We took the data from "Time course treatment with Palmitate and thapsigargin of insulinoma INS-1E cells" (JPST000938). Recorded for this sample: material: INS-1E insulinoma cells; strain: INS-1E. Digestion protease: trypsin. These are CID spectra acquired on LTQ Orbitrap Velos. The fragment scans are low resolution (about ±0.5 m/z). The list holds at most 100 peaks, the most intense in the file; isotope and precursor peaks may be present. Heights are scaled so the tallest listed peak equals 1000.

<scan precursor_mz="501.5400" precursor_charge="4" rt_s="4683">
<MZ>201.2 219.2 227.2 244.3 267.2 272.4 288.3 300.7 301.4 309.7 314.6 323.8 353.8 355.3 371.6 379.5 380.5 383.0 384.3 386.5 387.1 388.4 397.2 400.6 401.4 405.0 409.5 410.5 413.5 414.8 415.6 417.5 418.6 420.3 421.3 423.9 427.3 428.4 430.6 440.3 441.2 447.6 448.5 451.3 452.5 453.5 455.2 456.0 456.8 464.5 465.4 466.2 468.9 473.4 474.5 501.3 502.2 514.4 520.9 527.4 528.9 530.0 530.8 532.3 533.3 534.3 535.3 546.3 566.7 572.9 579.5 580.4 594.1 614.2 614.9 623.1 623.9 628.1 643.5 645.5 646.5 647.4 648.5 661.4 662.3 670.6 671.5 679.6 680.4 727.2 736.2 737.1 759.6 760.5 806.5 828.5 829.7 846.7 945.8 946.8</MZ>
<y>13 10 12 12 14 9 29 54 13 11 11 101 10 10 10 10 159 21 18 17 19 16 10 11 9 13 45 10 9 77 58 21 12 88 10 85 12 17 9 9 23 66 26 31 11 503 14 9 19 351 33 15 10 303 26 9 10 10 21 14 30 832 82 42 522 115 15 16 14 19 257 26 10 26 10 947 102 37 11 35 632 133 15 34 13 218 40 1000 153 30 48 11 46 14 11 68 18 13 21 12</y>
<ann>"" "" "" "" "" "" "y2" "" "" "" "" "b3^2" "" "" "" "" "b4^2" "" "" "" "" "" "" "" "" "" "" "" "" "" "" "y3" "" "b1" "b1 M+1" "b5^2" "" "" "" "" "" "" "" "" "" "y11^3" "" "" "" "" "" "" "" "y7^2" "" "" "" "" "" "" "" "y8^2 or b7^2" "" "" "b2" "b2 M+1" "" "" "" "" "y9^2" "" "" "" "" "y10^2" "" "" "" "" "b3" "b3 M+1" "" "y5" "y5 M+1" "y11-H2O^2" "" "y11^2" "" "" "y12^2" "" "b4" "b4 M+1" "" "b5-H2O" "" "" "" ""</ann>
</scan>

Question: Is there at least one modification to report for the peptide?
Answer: The answer is yes: an iTRAQ 8-plex tag on the N-terminus.

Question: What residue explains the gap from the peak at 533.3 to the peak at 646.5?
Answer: The residue matching the gap of 113.2 is leucine or isoleucine (L/I), residue mass 113.1.

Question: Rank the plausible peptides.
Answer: {"[+304.2054]-DLILSVLQRDEELR": 0.99}